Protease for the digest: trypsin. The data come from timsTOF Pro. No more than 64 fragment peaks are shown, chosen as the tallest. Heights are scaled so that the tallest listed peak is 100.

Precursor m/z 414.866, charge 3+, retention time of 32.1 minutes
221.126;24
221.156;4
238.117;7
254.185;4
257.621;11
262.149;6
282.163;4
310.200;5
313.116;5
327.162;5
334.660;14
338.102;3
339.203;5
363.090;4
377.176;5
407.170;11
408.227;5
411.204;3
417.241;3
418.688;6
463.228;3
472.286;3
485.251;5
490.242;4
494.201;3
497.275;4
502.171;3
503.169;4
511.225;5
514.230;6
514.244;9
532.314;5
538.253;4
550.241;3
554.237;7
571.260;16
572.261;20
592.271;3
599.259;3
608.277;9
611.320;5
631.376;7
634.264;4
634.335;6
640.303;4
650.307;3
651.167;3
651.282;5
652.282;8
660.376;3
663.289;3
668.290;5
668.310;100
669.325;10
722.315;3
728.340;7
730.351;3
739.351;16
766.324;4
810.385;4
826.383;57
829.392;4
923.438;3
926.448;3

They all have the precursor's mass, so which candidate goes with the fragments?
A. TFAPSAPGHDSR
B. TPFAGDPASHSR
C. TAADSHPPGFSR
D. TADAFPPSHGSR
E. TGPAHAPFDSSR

It's A: TFAPSAPGHDSR. Matched fragment ions of the b and y series: 10 for A, 2 for B, 1 for C, 1 for D and 2 for E.

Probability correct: 99%
Fragment assignments: 221.126 a2, 257.621 y4(2+), 262.149 y2, 334.660 y6(2+), 377.176 y3, 407.170 int(PGHD), 494.201 int(PGHDS), 514.230 y4, 554.237 y5-NH3, 571.260 y5, 650.307 y6-H2O, 651.282 y6-NH3, 668.310 y6, 722.315 y7-NH3, 739.351 y7, 826.383 y8, 923.438 y9